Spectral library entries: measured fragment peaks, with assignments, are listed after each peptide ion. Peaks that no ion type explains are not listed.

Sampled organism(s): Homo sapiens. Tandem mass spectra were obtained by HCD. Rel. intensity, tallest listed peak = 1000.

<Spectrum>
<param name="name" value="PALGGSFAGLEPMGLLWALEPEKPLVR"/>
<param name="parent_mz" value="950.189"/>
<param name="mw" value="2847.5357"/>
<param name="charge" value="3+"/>
<mz_array>141.1022 159.0921 169.0978 175.1193 258.1244 282.1819 286.1219 355.1994 368.2293 371.2102 396.2245 399.2056 419.7613 483.2586 484.3297 612.4216 669.3853 701.3577 740.3695 758.3889 838.5147 871.4728 925.0259 967.5599 989.5366 1000.5098 1074.6045 1080.6450 1110.1173 1151.6831 1183.6464 1228.6011 1255.6633 1284.1837 1285.6439 1337.7782 1398.7157 1450.8579 1511.7899 1849.0388</mz_array>
<intensity_array>116 299 326 139 42 112 145 35 33 83 37 87 138 49 205 227 109 120 35 52 1000 112 233 319 34 318 236 364 120 378 40 39 33 48 147 287 108 122 115 52</intensity_array>
<assignment>"a2" "immonium W" "b2" "y1" "int. WA" "b3" "int. PMG" "int. PEK" "a5" "int. LWA" "b5" "int. PMGL" "y7++" "b6" "y4" "y5" "y11++" "b8" "b9-H2O" "b9" "y7" "b10" "y16++" "y8" "y17++" "b11" "y19++" "y9" "y20++" "y10" "y21++" "b13" "y23++" "y24++" "b14" "y11" "b15" "y12" "b16" "y16"</assignment>
</Spectrum>
Chance of being right: 0.99

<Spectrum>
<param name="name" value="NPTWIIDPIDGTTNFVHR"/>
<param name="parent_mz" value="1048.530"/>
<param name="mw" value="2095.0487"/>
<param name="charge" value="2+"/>
<mz_array>159.0906 175.1180 195.0752 212.1018 288.1321 295.1394 312.1763 313.1479 481.2195 482.2063 499.2269 594.3040 595.2850 612.3126 628.8209 725.3974 726.3829 840.4211 931.4711 1046.4930 1256.6345 1371.6555 1484.7457 1597.8174 1598.8212</mz_array>
<intensity_array>28 62 42 205 144 287 53 135 390 141 206 47 185 267 70 59 48 79 355 67 1000 360 361 152 174</intensity_array>
<assignment>"immonium W" "y1" "b2-NH3" "b2" "int. TW" "b3-H2O" "y2" "b3" "b4-H2O" "b4-NH3" "b4" "b5-H2O" "b5-NH3" "b5" "y11++" "b6" "int. PTWIID" "b7" "y8" "y9" "y11" "y12" "y13" "y14" "y14 13C"</assignment>
</Spectrum>
Chance of being right: 0.99

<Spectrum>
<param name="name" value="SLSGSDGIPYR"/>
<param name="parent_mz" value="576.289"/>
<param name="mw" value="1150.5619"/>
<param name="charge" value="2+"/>
<mz_array>145.0611 173.1289 175.1194 201.1239 232.0932 288.1579 327.1682 347.1198 418.2103 435.2362 467.2257 548.3237 586.2469 605.3424 699.3330 720.3697 807.4028 933.4478 951.4551</mz_array>
<intensity_array>40 1000 168 350 29 40 49 65 36 976 65 51 50 339 54 159 148 62 729</intensity_array>
<assignment>"int. SG" "a2" "y1" "b2" "int. SGS" "b3" "b4-H2O" "int. SGSD" "y3-NH3" "y3" "y9-H2O++" "y4" "b7-H2O" "y5" "b8-H2O" "y6" "y7" "y9-H2O" "y9"</assignment>
</Spectrum>
Chance of being right: 0.99

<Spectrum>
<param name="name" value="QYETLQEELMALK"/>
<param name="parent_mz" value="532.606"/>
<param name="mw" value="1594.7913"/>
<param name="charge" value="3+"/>
<mz_array>101.0714 102.0554 104.0531 129.1023 130.0863 136.0758 147.1129 187.1439 197.1286 213.0868 215.1392 231.0970 241.0815 243.1327 259.0916 260.1969 274.1182 275.1013 292.1287 316.1667 331.2338 372.1755 404.1453 421.1694 462.2751 472.2491 504.2084 505.1957 522.2206 575.3584 617.2925 635.3013 704.4030 833.4422 944.4791</mz_array>
<intensity_array>775 778 349 669 559 696 1000 235 181 378 454 151 400 159 197 495 169 256 230 174 667 155 149 287 755 296 680 403 615 569 325 253 562 967 250</intensity_array>
<assignment>"a1" "immonium E" "immonium M" "y1-H2O" "y1-NH3" "immonium Y" "y1" "int. TL-CO" "int. TL-H2O" "int. ET-H2O" "int. TL" "int. ET" "int. EE-H2O" "int. EL" "int. EE" "y2" "b2-H2O" "b2-NH3" "b2" "int. LMA" "y3" "int. EEL" "b3-NH3" "b3" "y4" "y8-H2O++" "b4-H2O" "b4-NH3" "b4" "y5" "b5-H2O" "b5" "y6" "y7" "y8-NH3"</assignment>
</Spectrum>
Chance of being right: 0.99

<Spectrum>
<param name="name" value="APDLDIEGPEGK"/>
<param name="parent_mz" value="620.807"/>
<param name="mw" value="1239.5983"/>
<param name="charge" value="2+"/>
<mz_array>102.0554 129.1024 130.0864 141.1023 147.1127 169.0972 185.0924 186.1237 187.0716 187.1077 201.1234 204.1342 213.0870 227.1030 229.1183 266.1138 284.1241 326.1711 344.1454 369.2131 397.2083 430.2287 441.1978 469.2408 487.2515 512.2357 554.2829 576.2807 585.2880 598.2816 616.2937 683.3245 729.3783 754.3642 844.4050 957.4895 1072.5161 1169.5688</mz_array>
<intensity_array>106 292 160 500 290 294 153 73 42 147 151 349 632 68 110 58 613 211 44 175 117 174 297 50 546 192 57 72 1000 84 381 64 373 58 701 471 750 104</intensity_array>
<assignment>"immonium E" "y1-H2O" "y1-NH3" "a2" "y1" "b2" "int. PD-CO" "y2-H2O" "int. EG" "y2-NH3" "int. DL-CO" "y2" "int. PD" "int. PE" "int. DL" "b3-H2O" "b3" "int. PDL" "int. DLD" "a4" "b4" "y4" "int. PDLD" "y5-H2O" "y5" "b5" "int. PDLDI" "y11-H2O++" "y11++" "y6-H2O" "y6" "int. PDLDIE" "y7" "b7" "y8" "y9" "y10" "y11"</assignment>
</Spectrum>
Chance of being right: 0.99